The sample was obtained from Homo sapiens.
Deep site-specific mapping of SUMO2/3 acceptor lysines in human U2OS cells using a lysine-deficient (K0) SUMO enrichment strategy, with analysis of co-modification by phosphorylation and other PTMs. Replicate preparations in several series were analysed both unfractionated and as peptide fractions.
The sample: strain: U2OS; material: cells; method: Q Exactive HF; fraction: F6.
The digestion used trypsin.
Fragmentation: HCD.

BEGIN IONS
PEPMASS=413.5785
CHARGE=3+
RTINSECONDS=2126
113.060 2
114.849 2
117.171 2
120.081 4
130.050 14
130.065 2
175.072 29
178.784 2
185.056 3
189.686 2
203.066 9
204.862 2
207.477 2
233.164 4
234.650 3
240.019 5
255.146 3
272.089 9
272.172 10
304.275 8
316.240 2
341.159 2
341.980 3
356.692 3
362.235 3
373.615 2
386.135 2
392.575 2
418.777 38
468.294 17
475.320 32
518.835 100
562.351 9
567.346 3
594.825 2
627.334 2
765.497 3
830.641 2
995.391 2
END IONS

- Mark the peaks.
  a2	175.072
b2-H2O	185.056
b2	203.066
y4(2+)	234.650
y2-NH3	255.146
b3-H2O	272.089
y2	272.172
y6(2+)	362.235
y7(2+)	418.777
y4	468.294
y8(2+)	475.320
y9(2+)	518.835
y10(2+)	562.351

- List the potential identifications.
  DSSLLRVPVPR
Certainty: secure, 99%

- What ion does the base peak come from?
  At m/z 518.835 the ion is y9(2+), which denotes the last 9 residues (SLLRVPVPR), charge 2+.

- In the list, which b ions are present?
  b2.

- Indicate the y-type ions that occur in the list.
  y2, y4, y6, y7, y8, y9 and y10.